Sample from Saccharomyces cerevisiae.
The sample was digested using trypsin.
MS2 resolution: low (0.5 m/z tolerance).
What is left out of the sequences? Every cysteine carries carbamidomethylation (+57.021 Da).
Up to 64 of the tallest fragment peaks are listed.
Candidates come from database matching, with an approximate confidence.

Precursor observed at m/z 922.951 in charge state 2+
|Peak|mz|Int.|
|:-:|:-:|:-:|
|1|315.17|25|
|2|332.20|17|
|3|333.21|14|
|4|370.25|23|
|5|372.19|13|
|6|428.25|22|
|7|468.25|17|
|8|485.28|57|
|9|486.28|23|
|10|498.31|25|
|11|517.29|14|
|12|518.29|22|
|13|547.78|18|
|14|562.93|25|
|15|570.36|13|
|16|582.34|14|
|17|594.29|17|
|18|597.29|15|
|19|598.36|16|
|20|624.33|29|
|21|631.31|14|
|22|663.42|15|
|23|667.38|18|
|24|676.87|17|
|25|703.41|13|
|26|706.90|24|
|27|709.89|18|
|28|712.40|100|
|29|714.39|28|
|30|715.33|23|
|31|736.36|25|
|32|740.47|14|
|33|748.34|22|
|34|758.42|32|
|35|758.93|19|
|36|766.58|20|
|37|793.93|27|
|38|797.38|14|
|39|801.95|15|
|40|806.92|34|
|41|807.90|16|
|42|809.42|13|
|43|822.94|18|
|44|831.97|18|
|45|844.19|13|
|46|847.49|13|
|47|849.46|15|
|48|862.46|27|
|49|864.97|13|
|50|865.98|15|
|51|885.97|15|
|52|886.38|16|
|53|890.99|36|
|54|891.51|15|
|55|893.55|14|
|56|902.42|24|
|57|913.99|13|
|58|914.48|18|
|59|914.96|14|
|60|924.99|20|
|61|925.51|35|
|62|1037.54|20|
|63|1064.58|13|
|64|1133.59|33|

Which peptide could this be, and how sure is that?
* NEALGLNPPHGLDM(+15.99)HIT (99%)

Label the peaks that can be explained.
370.25 (y3), 517.29 (y4), 1133.59 (y10), 624.33 (y11^2), 865.98 (y16^2), 315.17 (b3), 428.25 (b4), 485.28 (b5), 598.36 (b6), 712.40 (b7), 809.42 (b8), 806.92 (b15^2), 468.25 (b5-NH3), 570.36 (a6), 913.99 (precursor-H2O^2), 486.28 (b5 M+1)

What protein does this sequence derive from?
30 kDa heat shock protein (HSP30, P25619), residues 12 to 28.

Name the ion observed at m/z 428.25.
Identity of m/z 428.25: b4 - the first 4 residues (NEAL), charge 1+.